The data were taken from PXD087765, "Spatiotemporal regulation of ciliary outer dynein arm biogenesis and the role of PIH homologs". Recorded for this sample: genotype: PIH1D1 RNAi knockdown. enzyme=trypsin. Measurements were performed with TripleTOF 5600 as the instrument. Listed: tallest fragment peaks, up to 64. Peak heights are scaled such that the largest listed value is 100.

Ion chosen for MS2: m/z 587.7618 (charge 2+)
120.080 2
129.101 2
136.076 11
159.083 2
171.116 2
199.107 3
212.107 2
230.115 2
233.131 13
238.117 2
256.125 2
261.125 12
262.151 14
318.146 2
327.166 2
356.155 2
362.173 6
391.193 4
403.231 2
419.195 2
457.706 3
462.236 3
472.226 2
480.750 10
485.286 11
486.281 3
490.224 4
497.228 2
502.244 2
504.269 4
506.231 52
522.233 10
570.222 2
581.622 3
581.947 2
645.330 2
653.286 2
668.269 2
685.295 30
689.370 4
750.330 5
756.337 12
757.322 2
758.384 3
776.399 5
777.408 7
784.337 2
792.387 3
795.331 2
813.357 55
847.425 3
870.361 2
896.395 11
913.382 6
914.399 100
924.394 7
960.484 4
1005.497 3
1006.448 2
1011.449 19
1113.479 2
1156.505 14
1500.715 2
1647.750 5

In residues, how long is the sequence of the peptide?
10 residues.

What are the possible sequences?
1) YPTGAYMESR, 0.99

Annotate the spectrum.
136.08,immonium Y
171.12,internal PT-CO
199.11,internal PT
230.12,internal TGA
233.13,a2
238.12,internal PTG-H2O
256.13,internal PTG
261.13,b2
262.15,y2
327.17,internal PTGA
362.17,b3
391.19,y3
419.20,b4
457.71,y8 2+
462.24,a5
472.23,b5-H2O
490.22,b5
497.23,y9-H2O 2+
506.23,y9 2+
522.23,y4
653.29,b6
668.27,y5-NH3
685.30,y5
756.34,y6
784.34,b7
795.33,y7-H2O
813.36,y7
896.40,y8-H2O
913.38,b8
914.40,y8
1011.45,y9